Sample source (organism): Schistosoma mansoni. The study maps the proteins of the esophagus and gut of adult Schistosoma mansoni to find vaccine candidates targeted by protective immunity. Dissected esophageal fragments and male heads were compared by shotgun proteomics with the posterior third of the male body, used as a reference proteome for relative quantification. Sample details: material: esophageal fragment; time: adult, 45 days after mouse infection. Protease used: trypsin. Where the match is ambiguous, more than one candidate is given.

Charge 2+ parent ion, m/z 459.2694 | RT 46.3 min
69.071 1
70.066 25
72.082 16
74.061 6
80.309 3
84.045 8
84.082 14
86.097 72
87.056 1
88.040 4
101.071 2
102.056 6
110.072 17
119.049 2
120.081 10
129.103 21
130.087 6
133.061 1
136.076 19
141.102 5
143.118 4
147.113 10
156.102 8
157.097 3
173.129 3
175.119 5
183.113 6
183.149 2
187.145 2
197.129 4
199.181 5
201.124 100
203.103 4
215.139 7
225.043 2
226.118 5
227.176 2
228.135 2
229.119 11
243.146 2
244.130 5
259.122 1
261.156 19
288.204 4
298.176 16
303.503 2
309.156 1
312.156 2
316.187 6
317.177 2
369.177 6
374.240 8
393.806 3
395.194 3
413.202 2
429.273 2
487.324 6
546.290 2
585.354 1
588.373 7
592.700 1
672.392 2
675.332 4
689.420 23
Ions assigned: immonium T (74.061) | immonium K-NH3 (84.082) | immonium L/I (86.097) | immonium N (87.056) | a1 (88.040) | y1-H2O (129.103) | y1-NH3 (130.087) | y1 (147.113) | int IT-CO (187.145) | int IT-H2O (197.129) | int LI-CO (199.181) | a2 (201.124) | int TT (203.103) | int IT (215.139) | int LI (227.176) | int IN (228.135) | b2 (229.119) | y2-H2O (243.146) | y2-NH3 (244.130) | y2 (261.156) | int ITT-H2O (298.176) | b3-H2O (312.156) | int ITT (316.187) | y3 (374.240) | b4-H2O (413.202) | int ITTL (429.273) | y4 (487.324) | y5 (588.373) | y6-NH3 (672.392) | y6 (689.420)
Proposed sequence: DITTLINK - almost certain
PTMs: none
Formula: C40H72N10O14
Monoisotopic mass: 916.5229 Da
Precursor mass error: +1.4 ppm
Bond coverage: 6 of 7
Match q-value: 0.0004
Organism: Schistosoma mansoni
Precursor neutral mass: 916.524 Da
Residues the ladder does not order: D1-I2